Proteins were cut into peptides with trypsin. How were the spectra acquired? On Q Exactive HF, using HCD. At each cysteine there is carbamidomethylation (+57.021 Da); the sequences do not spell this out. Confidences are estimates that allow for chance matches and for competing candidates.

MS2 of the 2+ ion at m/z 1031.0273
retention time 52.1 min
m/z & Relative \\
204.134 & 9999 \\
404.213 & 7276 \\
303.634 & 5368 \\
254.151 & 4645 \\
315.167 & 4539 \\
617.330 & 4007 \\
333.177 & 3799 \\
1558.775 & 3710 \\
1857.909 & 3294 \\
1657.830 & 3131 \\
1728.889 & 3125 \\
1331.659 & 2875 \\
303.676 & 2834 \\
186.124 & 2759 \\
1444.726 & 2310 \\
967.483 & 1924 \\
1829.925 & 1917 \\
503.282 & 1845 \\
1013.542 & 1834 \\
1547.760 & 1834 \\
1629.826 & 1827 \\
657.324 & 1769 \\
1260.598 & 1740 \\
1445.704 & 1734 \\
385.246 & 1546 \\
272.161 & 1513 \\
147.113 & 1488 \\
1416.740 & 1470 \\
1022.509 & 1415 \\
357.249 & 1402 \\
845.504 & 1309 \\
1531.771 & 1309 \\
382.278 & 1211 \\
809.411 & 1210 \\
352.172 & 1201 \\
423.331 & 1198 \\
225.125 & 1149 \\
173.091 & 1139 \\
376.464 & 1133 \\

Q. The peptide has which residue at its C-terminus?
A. K, that is, lysine.

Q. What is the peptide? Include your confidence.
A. ATVLESEGTRESAINVAEGK (confident, 99%)

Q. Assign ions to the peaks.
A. 204.134 (y2), 404.213 (y4), 254.151 (b3-H2O), 315.167 (y3-H2O), 617.330 (y6), 333.177 (y3), 1558.775 (b15), 1857.909 (b18), 1657.830 (b16), 1728.889 (b17), 1331.659 (b13), 186.124 (y2-H2O), 1444.726 (b14), 1829.925 (a18), 503.282 (y5), 1547.760 (y15), 657.324 (b13-H2O(2+)), 1260.598 (b12), 385.246 (b4), 272.161 (b3), 147.113 (y1), 1416.740 (a14), 1022.509 (precursor-NH3(2+)), 357.249 (a4), 173.091 (b2)